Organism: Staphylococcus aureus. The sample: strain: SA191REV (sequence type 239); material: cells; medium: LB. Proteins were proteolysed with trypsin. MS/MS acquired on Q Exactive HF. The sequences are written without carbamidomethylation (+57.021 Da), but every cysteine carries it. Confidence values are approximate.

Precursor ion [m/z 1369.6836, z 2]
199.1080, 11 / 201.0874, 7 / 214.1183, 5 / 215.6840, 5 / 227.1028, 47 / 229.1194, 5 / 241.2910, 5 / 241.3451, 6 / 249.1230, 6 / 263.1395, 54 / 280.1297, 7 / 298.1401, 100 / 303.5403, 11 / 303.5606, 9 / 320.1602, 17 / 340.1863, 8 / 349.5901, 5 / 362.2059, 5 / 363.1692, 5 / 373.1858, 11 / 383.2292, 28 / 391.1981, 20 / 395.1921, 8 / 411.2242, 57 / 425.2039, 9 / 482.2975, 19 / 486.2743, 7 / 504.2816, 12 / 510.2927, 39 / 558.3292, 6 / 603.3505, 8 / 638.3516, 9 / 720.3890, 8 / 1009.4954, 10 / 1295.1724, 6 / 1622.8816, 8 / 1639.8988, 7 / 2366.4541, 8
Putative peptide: TFAAIVENYQNEDGTVTIPEALVPF
Probability: 0.90
Molecular formula: C125H188N28O41
Error: +1.4 ppm
Explained intensity: 60%
Protein's organism: Staphylococcus aureus
Order taken from the database: T1-F2, E7-Y9, Q10-L22, P24-F25
What each peak is: 263.1395 (y_2); 362.2059 (y_3); 249.1230 (b_2); 320.1602 (b_3); 391.1981 (b_4); 504.2816 (b_5); 603.3505 (b_6); 1009.4954 (b_9); 373.1858 (b_4-H2O); 486.2743 (b_5-H2O); 280.1297 (PEA-H2O internal); 298.1401 (PEA internal); 340.1863 (IPE internal); 411.2242 (IPEA internal); 510.2927 (PEALV internal)